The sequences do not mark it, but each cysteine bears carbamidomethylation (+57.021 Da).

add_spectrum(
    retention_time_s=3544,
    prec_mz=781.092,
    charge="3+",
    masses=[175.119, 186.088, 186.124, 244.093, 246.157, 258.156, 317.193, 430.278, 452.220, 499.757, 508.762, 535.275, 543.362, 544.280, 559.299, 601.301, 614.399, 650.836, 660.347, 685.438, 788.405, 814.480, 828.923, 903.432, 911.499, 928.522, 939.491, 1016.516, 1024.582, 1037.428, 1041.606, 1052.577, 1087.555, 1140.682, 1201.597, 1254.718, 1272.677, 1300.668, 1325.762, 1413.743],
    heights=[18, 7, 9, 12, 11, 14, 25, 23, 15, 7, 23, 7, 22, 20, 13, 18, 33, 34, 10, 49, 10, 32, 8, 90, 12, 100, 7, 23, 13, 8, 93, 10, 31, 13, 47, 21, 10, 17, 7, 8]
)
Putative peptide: RTPGFTGADLANVLNEAALLAAR 0.99
Modified residues: none; Elemental formula: C102H169N31O32; Share of listed intensity explained: 96%; Cleavages seen: 18 of 22; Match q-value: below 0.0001; Protein: ATP-dependent zinc metalloprotease FtsH (ftsH, Q0RBH5); Residues: 358-380; Species: Frankia alni; Observed mass: 2340.254 Da; Order not fixed by the main ion series: R1-T2, P3-F5, G7-A8
Marked peaks: 175.119 is y1 +R; 246.157 is y2 +A; 317.193 is y3 +A; 430.278 is y4 +L; 543.362 is y5 +L; 614.399 is y6 +A; 685.438 is y7 +A; 814.480 is y8 +E; 928.522 is y9 +N; 1041.606 is y10 +L; 1140.682 is y11 +V; 1254.718 is y12 +N; 1325.762 is y13 +A; 258.156 is b2 +RT; 559.299 is b5 +PGF; 660.347 is b6 +T; 788.405 is b8 +GA; 903.432 is b9 +D; 452.220 is b9++; 1016.516 is b10 +L; 508.762 is b10++; 1087.555 is b11 +A; 544.280 is b11++; 1201.597 is b12 +N; 601.301 is b12++; 1300.668 is b13 +V; 650.836 is b13++; 1413.743 is b14 +L; 828.923 is b16++ +NE; 911.499 is y9-NH3; 1024.582 is y10-NH3; 499.757 is b10-H2O++; 535.275 is b11-H2O++; 1272.677 is a13; 186.088 is internal AN; 244.093 is internal NE

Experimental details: Biological source: Frankia alni ACN14a. The sample: strain: ACN14a. Protease used: trypsin. Analysis was carried out on Q Exactive.